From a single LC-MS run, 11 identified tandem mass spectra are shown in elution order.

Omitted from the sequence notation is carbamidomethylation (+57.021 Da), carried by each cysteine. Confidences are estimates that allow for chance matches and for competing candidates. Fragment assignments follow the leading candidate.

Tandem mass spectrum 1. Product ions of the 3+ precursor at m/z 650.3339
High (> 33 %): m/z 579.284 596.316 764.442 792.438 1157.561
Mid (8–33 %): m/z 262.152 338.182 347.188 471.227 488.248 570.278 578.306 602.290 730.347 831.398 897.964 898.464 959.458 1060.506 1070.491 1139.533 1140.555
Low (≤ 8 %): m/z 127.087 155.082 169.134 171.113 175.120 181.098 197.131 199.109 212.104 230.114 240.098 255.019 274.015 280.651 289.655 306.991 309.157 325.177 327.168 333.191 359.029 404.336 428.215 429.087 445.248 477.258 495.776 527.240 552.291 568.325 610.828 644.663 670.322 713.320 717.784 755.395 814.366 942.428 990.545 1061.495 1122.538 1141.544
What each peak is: 792.438 b8, 764.442 a8, 596.316 b6, 1157.561 y10, 579.284 y10^2, 831.398 y7, 488.248 y4, 578.306 b6-18, 602.290 y5, 959.458 y8, 570.278 y10-18^2, 262.152 y2, 1060.506 y9, 338.182 b7-18^2, 730.347 y6, 471.227 y4-17, 347.188 b7^2, 199.109 internal TP, 327.168 internal PTQ, 309.157 internal PTQ-18, 169.134 internal PV-28, 644.663 p-17^3, 171.113 internal TP-28, 568.325 a6, 713.320 y6-17, 428.215 internal PTQT, 289.655 b6-18^2, 814.366 y7-17, 175.120 y1, 445.248 b9^2, 181.098 internal TP-18, 477.258 b5-18, 990.545 b10, 155.082 internal GP, 670.322 internal PTQTQN, 942.428 y8-17, 230.114 internal TQ, 127.087 internal GP-28, 495.776 b10^2, 197.131 internal PV, 212.104 internal NP
Peptide: RGPPSTPVPTQTQNPESR
Conf.: 99%
Backbone bonds with an ion: 11 of 17
Precursor neutral mass: 1947.980 Da

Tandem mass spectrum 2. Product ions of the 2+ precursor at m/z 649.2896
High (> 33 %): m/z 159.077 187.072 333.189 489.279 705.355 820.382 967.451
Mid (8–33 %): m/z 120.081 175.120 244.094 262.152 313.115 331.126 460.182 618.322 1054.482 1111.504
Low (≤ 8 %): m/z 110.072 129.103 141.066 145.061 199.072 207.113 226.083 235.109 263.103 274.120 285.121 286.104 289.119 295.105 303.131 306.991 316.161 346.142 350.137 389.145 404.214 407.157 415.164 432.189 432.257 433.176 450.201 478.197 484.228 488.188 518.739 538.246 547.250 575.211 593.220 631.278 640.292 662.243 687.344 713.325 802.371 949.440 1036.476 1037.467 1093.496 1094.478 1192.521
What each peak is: 820.382 y8, 967.451 y9, 705.355 y7, 187.072 b2, 489.279 y5, 333.189 y3, 159.077 a2, 1111.504 y11, 244.094 b3, 331.126 b4, 618.322 y6, 313.115 b4-18, 1054.482 y10, 120.081 immonium F, 262.152 y2, 460.182 b5-18, 175.120 y1, 207.113 internal SF-28, 263.103 internal FD, 303.131 a4, 145.061 internal GS, 432.257 y4, 350.137 internal SFD, 547.250 y11-18^2, 802.371 y8-18, 235.109 internal SF, 949.440 y9-18, 407.157 internal GSFD, 1036.476 y10-18, 484.228 y9^2, 1093.496 y11-18, 687.344 y7-18, 593.220 b6, 478.197 b5, 316.161 y3-17, 450.201 a5, 518.739 y10-18^2, 662.243 b7-18, 575.211 b6-18, 226.083 b3-18, 1094.478 y11-17
Peptide: N[+0.9840]AGSFDSEGVASR
Conf.: 99%
Backbone bonds with an ion: 11 of 12
Precursor neutral mass: 1296.565 Da

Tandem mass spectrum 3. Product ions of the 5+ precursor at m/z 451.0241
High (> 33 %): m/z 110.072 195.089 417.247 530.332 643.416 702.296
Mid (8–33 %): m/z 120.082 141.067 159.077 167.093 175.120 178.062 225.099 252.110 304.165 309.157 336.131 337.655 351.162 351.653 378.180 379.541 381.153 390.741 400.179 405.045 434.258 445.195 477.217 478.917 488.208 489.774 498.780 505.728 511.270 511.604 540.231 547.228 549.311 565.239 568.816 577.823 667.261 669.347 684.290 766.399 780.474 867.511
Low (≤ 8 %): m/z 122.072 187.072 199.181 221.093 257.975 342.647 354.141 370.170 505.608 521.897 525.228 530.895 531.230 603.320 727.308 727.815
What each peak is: 530.332 y4, 110.072 immonium H, 417.247 y3, 195.089 b2, 643.416 y5, 702.296 b7, 505.728 b11^2, 434.258 y7^2, 381.153 b4, 175.120 y1, 489.774 y8-18^2, 351.653 b7^2, 498.780 y8^2, 390.741 y6^2, 477.217 b10^2, 304.165 y2, 225.099 internal SH, 309.157 internal PPGG, 167.093 a2, 400.179 b8^2, 159.077 internal GT, 684.290 b7-18, 867.511 y7, 336.131 internal ESH-18, 565.239 b6, 547.228 b6-18, 780.474 y6, 252.110 b3, 766.399 y15-18^2, 141.067 internal GT-18, 669.347 y13-18^2, 727.815 b16-18^2 13C, 342.647 b7-18^2, 354.141 internal ESH, 187.072 internal GE, 727.308 b16-18^2
Peptide: GHGEPSHPPGGSGTESHILLER
Conf.: 99%
Backbone bonds with an ion: 16 of 21
Precursor neutral mass: 2250.084 Da

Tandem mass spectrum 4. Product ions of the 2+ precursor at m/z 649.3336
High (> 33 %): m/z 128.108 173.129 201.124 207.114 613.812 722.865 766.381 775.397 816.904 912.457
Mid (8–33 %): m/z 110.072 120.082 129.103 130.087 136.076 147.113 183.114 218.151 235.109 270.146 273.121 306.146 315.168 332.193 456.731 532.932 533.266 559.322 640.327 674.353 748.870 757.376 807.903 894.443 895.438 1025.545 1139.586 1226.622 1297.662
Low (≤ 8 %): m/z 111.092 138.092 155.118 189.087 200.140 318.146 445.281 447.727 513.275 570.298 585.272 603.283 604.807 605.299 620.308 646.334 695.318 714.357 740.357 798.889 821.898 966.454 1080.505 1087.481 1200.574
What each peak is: 912.457 y8, 201.124 y2-17, 775.397 y7, 613.812 y11^2, 757.376 y7-18, 129.103 y1-18, 218.151 y2, 147.113 y1, 640.327 p-18^2, 559.322 y5, 674.353 y6, 1025.545 y9, 332.193 y3, 456.731 y8^2, 1226.622 y11, 110.072 immonium H, 315.168 y3-17, 130.087 y1-17, 895.438 y8-17, 1297.662 p, 894.443 y8-18, 273.121 b3, 1139.586 y10, 605.299 y11-17^2, 1080.505 b10, 604.807 y11-18^2, 570.298 y10^2, 513.275 y9^2, 200.140 y2-18, 445.281 y4, 447.727 y8-18^2
Peptide: ASNLHTDNLNAK
Conf.: 99%
Backbone bonds with an ion: 11 of 11
Precursor neutral mass: 1296.653 Da

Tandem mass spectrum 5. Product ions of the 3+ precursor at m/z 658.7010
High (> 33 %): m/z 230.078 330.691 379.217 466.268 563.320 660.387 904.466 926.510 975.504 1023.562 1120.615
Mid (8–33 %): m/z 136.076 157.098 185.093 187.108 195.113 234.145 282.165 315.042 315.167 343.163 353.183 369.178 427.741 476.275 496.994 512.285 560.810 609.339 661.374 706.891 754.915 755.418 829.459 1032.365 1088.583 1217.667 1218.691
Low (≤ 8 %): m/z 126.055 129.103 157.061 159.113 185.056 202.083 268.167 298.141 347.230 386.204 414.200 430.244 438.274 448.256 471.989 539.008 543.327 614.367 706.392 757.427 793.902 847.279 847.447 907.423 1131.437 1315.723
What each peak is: 1023.562 y10, 466.268 b5, 563.320 b6, 926.510 y9, 1120.615 y11, 560.810 y11^2, 609.339 y12^2, 512.285 y10^2, 353.183 b4, 1217.667 y12, 157.098 a2, 755.418 y15^2 13C, 706.891 y14^2 13C, 754.915 y15^2, 185.093 b2, 829.459 y8, 543.327 y5, 706.392 y14^2, 448.256 b5-18, 430.244 y4, 757.427 b8, 438.274 a5, 614.367 y6
Peptide: SPPAIPPPPPPPSQALSAPR
Conf.: 85%
Alternative assignments: PSPAIPPPPPPPSQALSAPR (10%)
The peaks leave doubt about the order of one residue pair.
Backbone bonds with an ion: 12 of 19
Precursor neutral mass: 1973.081 Da

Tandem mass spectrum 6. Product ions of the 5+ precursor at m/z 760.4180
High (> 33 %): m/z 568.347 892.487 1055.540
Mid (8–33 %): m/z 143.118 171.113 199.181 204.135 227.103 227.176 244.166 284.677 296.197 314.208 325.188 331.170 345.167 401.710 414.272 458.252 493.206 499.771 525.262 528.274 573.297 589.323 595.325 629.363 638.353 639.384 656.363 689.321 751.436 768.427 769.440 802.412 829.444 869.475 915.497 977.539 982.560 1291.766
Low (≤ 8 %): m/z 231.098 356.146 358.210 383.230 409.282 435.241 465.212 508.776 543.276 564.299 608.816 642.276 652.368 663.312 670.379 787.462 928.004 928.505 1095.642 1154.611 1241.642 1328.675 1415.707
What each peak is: 1055.540 y10, 892.487 b17-17^2, 414.272 y4, 528.274 y10^2, 296.197 internal IIS-18, 314.208 internal IIS, 629.363 y6, 204.135 y2, 829.444 y8, 642.276 internal PEAESQ, 1154.611 y11, 1415.707 y14, 652.368 b12-18^2, 1328.675 y13, 1241.642 y12
Peptide: [+42.0106]-IKIDELGNLVSPHATGIRIISLSSSVPEAESQPIGK
Conf.: 90%
Backbone bonds with an ion: 9 of 35
Precursor neutral mass: 3797.054 Da

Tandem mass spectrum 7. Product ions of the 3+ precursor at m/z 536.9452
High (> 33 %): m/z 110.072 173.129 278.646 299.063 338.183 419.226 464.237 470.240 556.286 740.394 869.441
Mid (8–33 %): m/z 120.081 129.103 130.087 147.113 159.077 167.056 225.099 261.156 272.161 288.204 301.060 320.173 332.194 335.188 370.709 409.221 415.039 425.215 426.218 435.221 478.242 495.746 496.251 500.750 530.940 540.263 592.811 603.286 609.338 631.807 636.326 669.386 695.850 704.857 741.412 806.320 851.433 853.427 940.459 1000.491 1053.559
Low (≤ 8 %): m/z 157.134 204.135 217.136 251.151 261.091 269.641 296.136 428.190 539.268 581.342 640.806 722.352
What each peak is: 556.286 y6, 110.072 immonium H, 470.240 y14^3, 419.226 y5, 173.129 a2, 278.646 y6^2, 338.183 b3, 320.173 b3-18, 704.857 y14^2, 609.338 b6, 636.326 y13^2, 1000.491 y10, 225.099 internal HS, 940.459 b9, 129.103 y1-18, 332.194 y4, 496.251 b5, 370.709 y8^2, 500.750 y10^2, 272.161 internal SAL, 409.221 internal LHSA, 695.850 y14-18^2, 261.156 y3, 478.242 b5-18, 335.188 y7^2, 592.811 y12^2, 130.087 y1-17, 147.113 y1, 425.215 b4, 851.433 y9-18, 530.940 p-18^3, 159.077 internal SA, 269.641 y6-18^2, 296.136 internal HSA, 204.135 y2, 261.091 internal ME, 251.151 internal LH, 581.342 a6
Peptide: SLHSALMEAIHSAGGK
Conf.: 99%
Backbone bonds with an ion: 13 of 15
Precursor neutral mass: 1607.814 Da

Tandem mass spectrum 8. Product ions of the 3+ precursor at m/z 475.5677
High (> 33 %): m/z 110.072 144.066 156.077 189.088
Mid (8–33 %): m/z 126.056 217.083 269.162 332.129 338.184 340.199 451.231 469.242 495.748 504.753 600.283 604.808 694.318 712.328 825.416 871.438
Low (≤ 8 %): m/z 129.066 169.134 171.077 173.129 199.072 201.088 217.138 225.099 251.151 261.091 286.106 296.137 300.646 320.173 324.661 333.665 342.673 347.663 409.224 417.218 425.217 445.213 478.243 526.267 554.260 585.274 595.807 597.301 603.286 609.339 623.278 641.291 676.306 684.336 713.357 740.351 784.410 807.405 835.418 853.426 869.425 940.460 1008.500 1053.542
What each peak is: 156.077 y1, 110.072 immonium H, 189.088 a2, 469.242 y4, 600.283 y5, 504.753 y9^2, 694.318 b7-18, 269.162 y2, 712.328 b7, 340.199 y3, 217.083 b2, 871.438 y8, 825.416 b8, 338.184 internal SLH, 332.129 internal MEA, 451.231 y4-18, 495.748 y9-18^2, 604.808 y11^2, 251.151 y2-18, 320.173 internal SLH-18, 199.072 b2-18, 261.091 internal ME, 623.278 b6-18, 225.099 internal HS, 853.426 y8-18, 784.410 y7, 807.405 b8-18, 445.213 internal ALME, 641.291 b6, 554.260 b5, 425.217 internal SLHS, 595.807 y11-18^2, 409.224 internal LHSA, 684.336 a7, 286.106 b3-18, 526.267 a5, 201.088 internal EA, 296.137 internal HSA, 1008.500 y9, 300.646 y5^2, 347.663 b7-18^2
Peptide: DTSLHSALMEAIH
Conf.: 99%
Backbone bonds with an ion: 10 of 12
Precursor neutral mass: 1423.681 Da

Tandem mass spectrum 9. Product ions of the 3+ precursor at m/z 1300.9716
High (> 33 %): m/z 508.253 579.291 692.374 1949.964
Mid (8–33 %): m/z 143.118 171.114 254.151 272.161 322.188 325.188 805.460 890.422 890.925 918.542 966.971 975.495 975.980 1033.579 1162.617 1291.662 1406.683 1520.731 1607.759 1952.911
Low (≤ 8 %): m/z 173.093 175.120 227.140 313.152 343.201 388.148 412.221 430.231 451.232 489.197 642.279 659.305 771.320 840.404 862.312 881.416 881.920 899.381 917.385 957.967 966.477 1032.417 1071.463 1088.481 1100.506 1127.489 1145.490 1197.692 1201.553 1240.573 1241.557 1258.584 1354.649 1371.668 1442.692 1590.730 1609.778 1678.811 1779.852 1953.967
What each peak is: 579.291 y5, 1949.964 y18, 692.374 y6, 508.253 y4, 805.460 y7, 322.188 y2, 1162.617 y10, 1607.759 y14, 918.542 y8, 1033.579 y9, 272.161 internal AVT, 1291.662 y11, 254.151 internal AVT-18, 171.114 internal AV, 1406.683 y12, 1520.731 y13, 890.925 y16^2 13C, 966.971 y18-17^2, 890.422 y16^2, 143.118 internal AV-28, 966.477 y18-18^2, 175.120 y1, 343.201 internal AVTA, 1678.811 y15, 451.232 y3, 881.920 y16-17^2, 430.231 internal TEKA, 173.093 internal TA, 1779.852 y16, 881.416 y16-18^2, 388.148 internal NGSE, 1590.730 y14-17, 1100.506 b9
Peptide: [+42.0106]-LWEKNGSENSHLRTEKAVTASNDEEDLLIAGEFR
Conf.: 99%
Backbone bonds with an ion: 18 of 33
Precursor neutral mass: 3899.893 Da

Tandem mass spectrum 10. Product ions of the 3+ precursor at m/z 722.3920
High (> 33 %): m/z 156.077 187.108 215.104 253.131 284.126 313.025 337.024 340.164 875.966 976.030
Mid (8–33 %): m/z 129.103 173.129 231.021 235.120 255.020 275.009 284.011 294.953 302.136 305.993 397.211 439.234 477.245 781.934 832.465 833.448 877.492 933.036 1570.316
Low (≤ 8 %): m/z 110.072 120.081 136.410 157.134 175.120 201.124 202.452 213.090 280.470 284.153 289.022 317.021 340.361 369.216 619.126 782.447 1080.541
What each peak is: 187.108 a2, 253.131 y2, 284.126 b3-18, 340.164 y3, 875.966 y17^2, 215.104 b2, 976.030 y19^2, 156.077 y1, 235.120 y2-18, 302.136 b3, 439.234 y4, 397.211 b4-18, 781.934 y15^2, 832.465 y16^2, 173.129 internal SL-28, 1080.541 y10, 201.124 internal SL, 110.072 immonium H
Peptide: DVSLSTGAIKIDELGNLVSPH
Conf.: 99%
Backbone bonds with an ion: 10 of 20
Precursor neutral mass: 2164.154 Da

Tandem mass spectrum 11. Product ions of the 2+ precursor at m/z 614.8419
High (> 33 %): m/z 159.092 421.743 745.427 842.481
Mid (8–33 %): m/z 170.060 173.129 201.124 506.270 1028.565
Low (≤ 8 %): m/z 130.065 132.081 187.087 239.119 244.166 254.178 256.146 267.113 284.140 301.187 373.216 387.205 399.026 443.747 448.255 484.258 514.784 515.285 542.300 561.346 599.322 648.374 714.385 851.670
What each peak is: 842.481 y8, 159.092 immonium W, 421.743 y8^2, 745.427 y7, 506.270 y9-17^2, 173.129 a2, 201.124 b2, 1028.565 y9, 256.146 internal WP-28, 373.216 y7^2, 448.255 y4, 284.140 internal WP, 387.205 b3, 599.322 internal PPSIFG, 648.374 y6, 301.187 y3, 484.258 b4, 244.166 y2, 514.784 y9^2, 561.346 y5, 542.300 internal PPSIF
Peptide: SIWPPSIFGPK
Conf.: 99%
Backbone bonds with an ion: 8 of 10
Precursor neutral mass: 1227.669 Da

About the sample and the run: The specimen is from Homo sapiens. Frag. method: HCD.